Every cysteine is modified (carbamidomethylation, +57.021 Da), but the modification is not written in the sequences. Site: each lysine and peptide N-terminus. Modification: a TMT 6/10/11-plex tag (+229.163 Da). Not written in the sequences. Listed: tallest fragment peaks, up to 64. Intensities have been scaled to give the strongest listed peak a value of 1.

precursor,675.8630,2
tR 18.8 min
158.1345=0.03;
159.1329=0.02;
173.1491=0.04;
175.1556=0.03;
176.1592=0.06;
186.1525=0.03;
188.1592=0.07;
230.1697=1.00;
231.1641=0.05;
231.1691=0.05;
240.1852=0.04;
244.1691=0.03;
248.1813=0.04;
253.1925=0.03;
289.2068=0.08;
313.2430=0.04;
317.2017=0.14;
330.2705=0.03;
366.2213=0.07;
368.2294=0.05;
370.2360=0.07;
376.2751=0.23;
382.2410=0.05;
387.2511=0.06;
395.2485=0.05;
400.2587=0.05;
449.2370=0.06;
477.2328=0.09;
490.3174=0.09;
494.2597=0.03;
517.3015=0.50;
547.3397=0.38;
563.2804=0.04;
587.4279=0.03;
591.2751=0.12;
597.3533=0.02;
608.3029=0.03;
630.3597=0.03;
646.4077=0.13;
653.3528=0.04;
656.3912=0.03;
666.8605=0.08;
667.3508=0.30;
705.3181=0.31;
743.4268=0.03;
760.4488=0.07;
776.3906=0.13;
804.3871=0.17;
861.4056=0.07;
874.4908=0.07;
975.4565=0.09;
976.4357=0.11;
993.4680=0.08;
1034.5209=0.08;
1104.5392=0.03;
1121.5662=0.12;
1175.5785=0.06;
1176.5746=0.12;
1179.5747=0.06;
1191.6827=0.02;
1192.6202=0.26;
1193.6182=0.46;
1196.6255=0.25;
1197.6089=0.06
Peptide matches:
- SCNNVGNK (prob. 0.99)
PTMs: only the fixed ones; Molecular formula: C49[13C]8H97N15[15N]2O18S; Backbone bonds with an ion: 7 of 7; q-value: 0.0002; Neutral mass: 1349.711 Da; Order not shown by the fragments: none
Labelled peaks:
230.1697: whole tag
289.2068: a_1
317.2017: b_1
376.2751: y_1
449.2370: a_2
477.2328: b_2
490.3174: y_2
547.3397: y_3
563.2804: a_3
591.2751: b_3
646.4077: y_4
666.8605: precursor-H2O++
667.3508: precursor-NH3++
705.3181: b_4
743.4268: y_5-NH3
760.4488: y_5
776.3906: a_5
804.3871: b_5
861.4056: b_6
874.4908: y_6
975.4565: b_7
1034.5209: y_7

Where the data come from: The study's record names Homo sapiens and Mus musculus. The study identifies ubiquitination substrates of the E3 ligase TRIM2 with ubiquitin-specific proximity labelling and TMT proteomics in transfected HEK293-T cells, maps TMEM106B ubiquitination sites and interactors, and profiles the full proteome of wild type versus TRIM2/TRIM3 double knockout mouse stem cell-derived neurons. Experimental condition: method: TMT isobaric labelling, high pH reversed-phase fractionation, nanoLC-MS/MS DDA; fraction: fraction 10. The sample was digested using trypsin. Fragmentation = HCD.